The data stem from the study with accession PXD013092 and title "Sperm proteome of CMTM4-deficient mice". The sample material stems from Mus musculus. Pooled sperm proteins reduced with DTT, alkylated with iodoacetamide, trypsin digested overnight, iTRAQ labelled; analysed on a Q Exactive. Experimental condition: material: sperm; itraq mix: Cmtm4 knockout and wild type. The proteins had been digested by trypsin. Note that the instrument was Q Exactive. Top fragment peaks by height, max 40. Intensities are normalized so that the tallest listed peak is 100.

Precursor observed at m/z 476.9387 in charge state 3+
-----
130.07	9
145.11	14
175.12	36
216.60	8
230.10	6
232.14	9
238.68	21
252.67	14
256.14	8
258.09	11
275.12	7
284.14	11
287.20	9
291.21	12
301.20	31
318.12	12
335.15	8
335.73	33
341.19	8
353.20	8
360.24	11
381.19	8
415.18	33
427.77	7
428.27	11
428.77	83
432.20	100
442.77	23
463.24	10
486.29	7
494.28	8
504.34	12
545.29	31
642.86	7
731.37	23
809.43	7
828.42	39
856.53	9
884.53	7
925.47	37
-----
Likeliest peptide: [iTRAQ4plex]-SK[iTRAQ4plex]PPWIPC[Carbamidomethyl]R (confidence 99%)
Calculated mass: 1427.7951 Da
Intensity explained: 68%
Source protein: Ciliary microtubule inner protein 2A (Cimip2a, Q9D4K5)
Residues: 71-79
Order not fixed by the main ion series: none
Labelled peaks:
| m/z | ion |
|---|---|
| 175.12 | y1+ |
| 335.15 | y2+ |
| 432.20 | y3+ |
| 216.60 | y3++ |
| 545.29 | y4+ |
| 731.37 | y5+ |
| 828.42 | y6+ |
| 925.47 | y7+ |
| 463.24 | y7++ |
| 232.14 | b1+ |
| 504.34 | b2+ |
| 252.67 | b2++ |
| 301.20 | b3++ |
| 884.53 | b5+ |
| 442.77 | b5++ |
| 318.12 | y2-NH3+ |
| 415.18 | y3-NH3+ |
| 856.53 | a5+ |
| 230.10 | int PC[Carbamidomethyl]-CO |
| 256.14 | int PW-CO |
| 258.09 | int PC[Carbamidomethyl] |
| 284.14 | int PW |
| 381.19 | int PPW |
| 494.28 | int PPWI |
| 145.11 | whole tag |